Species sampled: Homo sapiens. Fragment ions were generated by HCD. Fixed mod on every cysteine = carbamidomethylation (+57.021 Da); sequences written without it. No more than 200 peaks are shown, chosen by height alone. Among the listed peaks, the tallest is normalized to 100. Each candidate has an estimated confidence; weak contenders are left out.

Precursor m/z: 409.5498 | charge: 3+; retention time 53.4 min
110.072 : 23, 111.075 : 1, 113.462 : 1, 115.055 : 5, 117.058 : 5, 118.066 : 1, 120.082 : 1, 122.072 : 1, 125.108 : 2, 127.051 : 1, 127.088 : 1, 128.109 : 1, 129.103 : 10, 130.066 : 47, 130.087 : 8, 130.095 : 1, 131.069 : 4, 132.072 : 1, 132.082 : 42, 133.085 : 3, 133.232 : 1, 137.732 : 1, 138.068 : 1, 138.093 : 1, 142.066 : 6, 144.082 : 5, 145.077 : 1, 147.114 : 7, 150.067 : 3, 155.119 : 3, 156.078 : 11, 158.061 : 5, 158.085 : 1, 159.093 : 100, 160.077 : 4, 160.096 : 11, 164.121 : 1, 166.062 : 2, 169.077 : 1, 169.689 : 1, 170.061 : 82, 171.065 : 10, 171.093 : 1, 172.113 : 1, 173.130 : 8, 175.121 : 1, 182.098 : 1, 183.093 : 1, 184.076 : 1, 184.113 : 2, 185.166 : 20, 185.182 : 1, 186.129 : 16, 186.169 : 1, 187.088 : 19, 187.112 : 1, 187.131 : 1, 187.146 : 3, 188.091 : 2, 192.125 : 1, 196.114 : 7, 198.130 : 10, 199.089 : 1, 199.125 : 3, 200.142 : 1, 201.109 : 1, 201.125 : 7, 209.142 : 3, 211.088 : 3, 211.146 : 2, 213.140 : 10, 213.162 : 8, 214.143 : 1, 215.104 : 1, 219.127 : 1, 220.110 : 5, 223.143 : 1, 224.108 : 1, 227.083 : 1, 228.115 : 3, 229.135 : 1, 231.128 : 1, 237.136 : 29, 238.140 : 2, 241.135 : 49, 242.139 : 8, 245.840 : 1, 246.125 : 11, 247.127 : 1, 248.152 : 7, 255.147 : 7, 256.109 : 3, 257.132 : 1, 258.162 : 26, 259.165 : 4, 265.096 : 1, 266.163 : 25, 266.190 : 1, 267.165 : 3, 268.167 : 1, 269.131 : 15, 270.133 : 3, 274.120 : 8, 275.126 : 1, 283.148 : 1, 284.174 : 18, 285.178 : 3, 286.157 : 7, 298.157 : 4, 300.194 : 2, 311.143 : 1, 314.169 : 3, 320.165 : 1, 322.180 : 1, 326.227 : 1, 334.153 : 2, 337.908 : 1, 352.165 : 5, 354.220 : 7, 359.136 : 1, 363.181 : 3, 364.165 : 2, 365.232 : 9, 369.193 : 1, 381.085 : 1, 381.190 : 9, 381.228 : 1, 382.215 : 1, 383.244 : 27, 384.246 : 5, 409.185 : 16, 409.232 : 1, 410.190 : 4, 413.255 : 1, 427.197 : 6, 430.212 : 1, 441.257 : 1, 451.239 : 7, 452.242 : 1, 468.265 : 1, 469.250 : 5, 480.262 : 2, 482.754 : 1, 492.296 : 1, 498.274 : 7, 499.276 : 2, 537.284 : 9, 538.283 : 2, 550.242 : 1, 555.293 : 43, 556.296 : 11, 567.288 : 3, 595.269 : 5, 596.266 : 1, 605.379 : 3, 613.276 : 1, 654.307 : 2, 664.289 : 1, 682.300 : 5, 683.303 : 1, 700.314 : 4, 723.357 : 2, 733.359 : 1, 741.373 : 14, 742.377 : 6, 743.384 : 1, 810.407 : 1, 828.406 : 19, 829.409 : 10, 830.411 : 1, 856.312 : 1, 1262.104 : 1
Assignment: WVLSWGDVHK
Assignment confidence: 0.99
Runners-up: none
Mods: none
Molecular formula: C59H83N15O14
Monoisotopic mass: 1225.6244 Da
Explained intensity: 41%
Bonds covered: 8 of 9
Protein: Follistatin-related protein 4 (FSTL4, Q6MZW2)
Measured neutral mass: 1225.628 Da
Marked peaks:
* 159.093 = immonium W
* 555.293 = y5
* 383.244 = y3
* 258.162 = a2
* 266.163 = y2-H2O
* 110.072 = immonium H
* 828.406 = y7
* 284.174 = y2
* 409.185 = internal GDVH
* 741.373 = y6
* 160.096 = immonium W isotope
* 556.296 = y5 isotope
* 129.103 = y1-H2O
* 829.409 = y7 isotope
* 365.232 = y3-H2O
* 537.284 = y5-H2O
* 130.087 = y1-NH3
* 147.114 = y1
* 498.274 = y4
* 286.157 = b2
* 742.377 = y6 isotope
* 384.246 = y3 isotope
* 352.165 = internal DVH
* 259.165 = a2 isotope
* 410.190 = internal GDVH isotope
* 285.178 = y2 isotope
* 267.165 = y2-H2O isotope
* 300.194 = internal VLS
* 499.276 = y4 isotope
* 723.357 = y6-H2O
* 538.283 = y5-H2O isotope
* 480.262 = y4-H2O
* 743.384 = y6 2nd isotope
* 830.411 = y7 2nd isotope
* 268.167 = y2-H2O 2nd isotope
* 359.136 = internal WGD
* 468.265 = b4-H2O
* 192.125 = y3^2
* 381.228 = b3-H2O
* 111.075 = immonium H isotope